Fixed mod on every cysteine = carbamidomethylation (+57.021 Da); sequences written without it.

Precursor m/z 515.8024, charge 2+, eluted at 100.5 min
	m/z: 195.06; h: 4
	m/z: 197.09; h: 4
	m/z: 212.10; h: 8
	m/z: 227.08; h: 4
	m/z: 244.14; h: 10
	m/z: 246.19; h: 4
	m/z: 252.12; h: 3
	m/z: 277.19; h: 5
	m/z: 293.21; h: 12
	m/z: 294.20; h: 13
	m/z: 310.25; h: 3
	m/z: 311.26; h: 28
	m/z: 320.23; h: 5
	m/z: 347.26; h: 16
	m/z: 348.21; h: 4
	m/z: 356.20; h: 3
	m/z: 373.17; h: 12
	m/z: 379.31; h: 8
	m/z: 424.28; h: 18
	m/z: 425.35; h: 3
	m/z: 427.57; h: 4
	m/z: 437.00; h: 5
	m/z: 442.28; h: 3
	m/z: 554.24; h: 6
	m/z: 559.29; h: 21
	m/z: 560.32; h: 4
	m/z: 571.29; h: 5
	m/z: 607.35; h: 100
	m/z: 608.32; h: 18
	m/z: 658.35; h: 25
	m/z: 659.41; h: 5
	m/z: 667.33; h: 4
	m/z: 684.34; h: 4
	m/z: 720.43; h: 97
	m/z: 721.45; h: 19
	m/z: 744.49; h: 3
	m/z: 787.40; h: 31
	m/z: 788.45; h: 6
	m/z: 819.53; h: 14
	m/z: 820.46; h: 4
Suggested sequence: NPVIFLTAR
Probability correct: 90%
Mods: none
Monoisotopic mass: 1029.5971 Da
Matched intensity: 70%
Bonds covered: 6 of 8
Neutral mass: 1029.590 Da
Fragment annotation:
	m/z: 195.06; h: 4; assignment: b2-17
	m/z: 197.09; h: 4; assignment: none
	m/z: 212.10; h: 8; assignment: b2
	m/z: 227.08; h: 4; assignment: none
	m/z: 244.14; h: 10; assignment: none
	m/z: 246.19; h: 4; assignment: y2
	m/z: 252.12; h: 3; assignment: none
	m/z: 277.19; h: 5; assignment: none
	m/z: 293.21; h: 12; assignment: b3-18
	m/z: 294.20; h: 13; assignment: b3-17
	m/z: 310.25; h: 3; assignment: none
	m/z: 311.26; h: 28; assignment: b3
	m/z: 320.23; h: 5; assignment: none
	m/z: 347.26; h: 16; assignment: y3
	m/z: 348.21; h: 4; assignment: none
	m/z: 356.20; h: 3; assignment: none
	m/z: 373.17; h: 12; assignment: none
	m/z: 379.31; h: 8; assignment: none
	m/z: 424.28; h: 18; assignment: b4
	m/z: 425.35; h: 3; assignment: b4 iso1
	m/z: 427.57; h: 4; assignment: none
	m/z: 437.00; h: 5; assignment: none
	m/z: 442.28; h: 3; assignment: y4-18
	m/z: 554.24; h: 6; assignment: b5-17
	m/z: 559.29; h: 21; assignment: none
	m/z: 560.32; h: 4; assignment: none
	m/z: 571.29; h: 5; assignment: b5
	m/z: 607.35; h: 100; assignment: y5
	m/z: 608.32; h: 18; assignment: y5 iso1
	m/z: 658.35; h: 25; assignment: none
	m/z: 659.41; h: 5; assignment: none
	m/z: 667.33; h: 4; assignment: b6-17
	m/z: 684.34; h: 4; assignment: b6
	m/z: 720.43; h: 97; assignment: y6
	m/z: 721.45; h: 19; assignment: y6 iso1
	m/z: 744.49; h: 3; assignment: none
	m/z: 787.40; h: 31; assignment: none
	m/z: 788.45; h: 6; assignment: none
	m/z: 819.53; h: 14; assignment: y7
	m/z: 820.46; h: 4; assignment: y7 iso1

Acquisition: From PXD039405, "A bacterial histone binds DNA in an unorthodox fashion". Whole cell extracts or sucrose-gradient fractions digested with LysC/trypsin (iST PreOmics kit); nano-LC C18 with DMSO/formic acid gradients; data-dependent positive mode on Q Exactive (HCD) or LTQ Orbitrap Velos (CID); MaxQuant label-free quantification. Recorded for this sample: organism: Bdellovibrio bacteriovorus; material: cells; extract: sucrose gradient top fraction (soluble cytosolic proteins); method: LTQ Orbitrap Velos, CID, 120 min stepped gradient. The protein sample was treated with trypsin for digestion. The data were collected using CID fragmentation. Fragments were measured at unit resolution, so match them within 0.5 m/z.